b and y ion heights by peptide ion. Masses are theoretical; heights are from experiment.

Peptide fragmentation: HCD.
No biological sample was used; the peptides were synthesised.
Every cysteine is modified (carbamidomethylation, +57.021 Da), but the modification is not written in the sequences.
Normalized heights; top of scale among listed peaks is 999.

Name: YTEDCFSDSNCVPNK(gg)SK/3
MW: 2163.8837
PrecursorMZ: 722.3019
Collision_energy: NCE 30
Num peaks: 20
147.113 10 y1
234.145 40 y2
265.118 80 b2
344.193 120 y5++
476.283 50 y3
509.188 30 b4
590.326 60 y4
669.218 40 b5
687.378 999 y5
786.447 90 y6
816.287 40 b6
903.319 20 b7
946.477 40 y7
1018.346 30 b8
1060.520 20 y8
1105.378 20 b9
1147.552 20 y9
1219.421 10 b10
1262.579 10 y10
1349.611 20 y11

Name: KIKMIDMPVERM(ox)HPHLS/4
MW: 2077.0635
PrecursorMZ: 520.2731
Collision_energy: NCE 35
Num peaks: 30
106.050 100 y1
110.071 250 H immonium
219.134 120 y2
242.186 110 b2
307.707 20 b5++
356.193 110 y3
365.220 160 b6++
370.281 50 b3
406.873 200 y10+++
430.740 20 b7++
447.224 10 y7++
450.553 20 y11+++
453.246 340 y4
501.322 60 b4
511.745 70 y8++
542.616 20 b13+++
561.280 110 y9++
590.305 50 y5
609.806 999 y10++
612.969 50 y15+++
614.406 40 b5
620.653 40 b15+++
650.663 30 y16+++
675.326 190 y11++
729.433 190 b6
732.840 150 y12++
789.382 50 y13++
813.420 40 b13++
854.902 40 y14++
860.473 50 b7

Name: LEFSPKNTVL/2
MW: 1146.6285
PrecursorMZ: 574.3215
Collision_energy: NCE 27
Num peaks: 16
132.102 270 y1
231.170 70 y2
243.134 789 b2
336.208 20 y6++
390.202 80 b3
459.240 190 b8++
477.234 80 b4
574.356 100 y5
671.409 330 y6
702.382 30 b6
758.441 160 y7
816.425 100 b7
905.509 410 y8
917.473 999 b8
1016.541 300 b9
1034.552 50 y9

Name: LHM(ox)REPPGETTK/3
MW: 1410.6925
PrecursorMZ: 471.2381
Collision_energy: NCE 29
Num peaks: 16
147.113 328 y1
248.160 89 y2
251.150 790 b2
342.168 611 b5++
349.208 75 y3
365.193 254 y7++
390.695 283 b6++
532.253 75 b9++
535.272 149 y5
581.282 999 y10++
582.777 75 b10++
632.325 537 y6
633.301 194 b11++
649.812 686 y11++
683.329 209 b5
729.378 462 y7

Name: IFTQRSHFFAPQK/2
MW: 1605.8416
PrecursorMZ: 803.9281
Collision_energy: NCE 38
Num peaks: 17
147.113 160 y1
261.160 130 b2
275.171 250 y2
362.207 90 b3
372.224 999 y3
435.733 380 b7++
443.261 240 y4
509.267 360 b8++
582.801 240 b9++
618.320 70 b10++
646.367 150 b5
733.399 130 b6
870.458 380 b7
1017.526 200 b8
1164.595 400 b9
1235.632 450 b10
1346.696 90 y11

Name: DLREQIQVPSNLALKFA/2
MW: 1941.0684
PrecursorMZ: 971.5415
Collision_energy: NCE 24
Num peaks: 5
732.894 250 b13++
914.028 500 y16++
927.018 999 b16++
960.551 250 y9
982.532 749 b8

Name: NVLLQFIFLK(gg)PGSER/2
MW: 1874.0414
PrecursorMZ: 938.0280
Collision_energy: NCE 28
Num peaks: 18
214.119 280 b2
327.203 470 b3
440.287 150 b4
545.268 999 y5
568.345 120 b5
715.414 220 b6
774.930 100 y12++
787.406 480 y6
828.498 100 b7
831.472 110 y13++
900.490 290 y7
1047.558 729 y8
1088.650 120 b9
1160.642 480 y9
1307.711 509 y10
1330.788 170 b10
1435.769 350 y11
1548.853 140 y12

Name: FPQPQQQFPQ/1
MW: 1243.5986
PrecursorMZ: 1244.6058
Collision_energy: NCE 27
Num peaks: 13
244.129 90 y2
245.128 10 b2
373.187 60 b3
391.198 50 y3
598.298 120 b5
647.315 30 y5
726.357 230 b6
854.416 509 b7
872.426 519 y7
1000.485 50 y8
1001.484 999 b8
1097.537 50 y9
1098.537 50 b9

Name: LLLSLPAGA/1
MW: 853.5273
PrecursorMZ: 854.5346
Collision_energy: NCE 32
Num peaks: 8
147.076 10 y2
218.114 40 y3
227.175 320 b2
315.166 999 y4
340.259 110 b3
427.292 270 b4
428.250 110 y5
540.376 40 b5

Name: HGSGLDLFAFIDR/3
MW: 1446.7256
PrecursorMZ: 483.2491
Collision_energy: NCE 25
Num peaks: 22
175.119 70 y1
195.088 10 b2
275.653 80 y4++
284.130 30 b6++
290.146 80 y2
311.171 50 y5++
339.141 10 b4
340.672 100 b7++
384.706 80 y6++
403.230 330 y3
414.206 110 b8++
449.725 50 b9++
452.225 60 b5
550.298 769 y4
567.252 639 b6
621.336 929 y5
680.336 999 b7
768.404 280 y6
827.405 180 b8
881.488 10 y7
898.442 100 b9
1045.510 10 b10